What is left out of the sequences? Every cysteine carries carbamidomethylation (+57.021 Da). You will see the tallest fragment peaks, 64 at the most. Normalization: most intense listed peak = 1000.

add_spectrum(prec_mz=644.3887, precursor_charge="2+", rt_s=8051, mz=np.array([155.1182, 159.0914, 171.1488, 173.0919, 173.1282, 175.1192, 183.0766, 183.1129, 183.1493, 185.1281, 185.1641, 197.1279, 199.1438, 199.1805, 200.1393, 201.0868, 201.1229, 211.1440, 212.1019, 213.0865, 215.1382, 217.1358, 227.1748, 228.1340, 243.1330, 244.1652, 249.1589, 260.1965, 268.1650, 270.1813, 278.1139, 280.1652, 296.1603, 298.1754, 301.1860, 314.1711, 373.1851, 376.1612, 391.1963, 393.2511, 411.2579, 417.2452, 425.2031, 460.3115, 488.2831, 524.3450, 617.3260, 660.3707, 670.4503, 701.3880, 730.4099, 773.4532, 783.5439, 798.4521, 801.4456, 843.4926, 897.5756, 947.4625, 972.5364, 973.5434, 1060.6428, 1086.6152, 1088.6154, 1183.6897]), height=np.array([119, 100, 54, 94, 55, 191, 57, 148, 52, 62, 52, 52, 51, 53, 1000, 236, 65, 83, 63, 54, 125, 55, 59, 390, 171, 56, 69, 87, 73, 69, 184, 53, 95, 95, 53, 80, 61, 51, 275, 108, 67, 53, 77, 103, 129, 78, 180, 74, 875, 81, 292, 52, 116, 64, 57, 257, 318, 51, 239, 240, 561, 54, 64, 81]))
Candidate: NLYNIPLSILK
Confidence: 99%
Calculated mass: 1286.7598 Da; Precursor error: +2.3 ppm; Cleavages seen: 5 of 10; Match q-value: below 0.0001; Protein's organism: Aquifex aeolicus; Order not shown by the fragments: N1-L2, N4-I5, P6-L7, S8-I9, L10-K11
Ions assigned: 173.1282 -> int. LS-CO | 183.1129 -> int. LS-H2O | 183.1493 -> int. IP-CO | 199.1805 -> int. IL-CO | 200.1393 -> a2 | 201.1229 -> int. LS | 211.1440 -> int. IP | 227.1748 -> int. IL | 228.1340 -> b2 | 260.1965 -> y2 | 278.1139 -> int. YN | 280.1652 -> int. PLS-H2O | 298.1754 -> int. PLS | 373.1851 -> b3-H2O | 391.1963 -> b3 | 411.2579 -> int. IPLS | 460.3115 -> y4 | 524.3450 -> int. PLSIL | 670.4503 -> y6 | 897.5756 -> y8 | 1060.6428 -> y9

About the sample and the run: The sample was obtained from Aquifex aeolicus. Cells lysed, total soluble and membrane proteins solubilised in 5% SDS, trypsin digested on S-Trap micro columns; nano-LC C18 (EASY-spray) on Q Exactive Plus, top-10 data-dependent acquisition, Proteome Discoverer/Sequest search. Experimental condition: strain: VF5; material: cells; medium: SME mineral medium with thiosulfate under H2/CO2; time: late exponential phase; extract: total protein extract (5% SDS), S-Trap digestion. Digestion of the proteins employed trypsin. Fragmentation was done with HCD.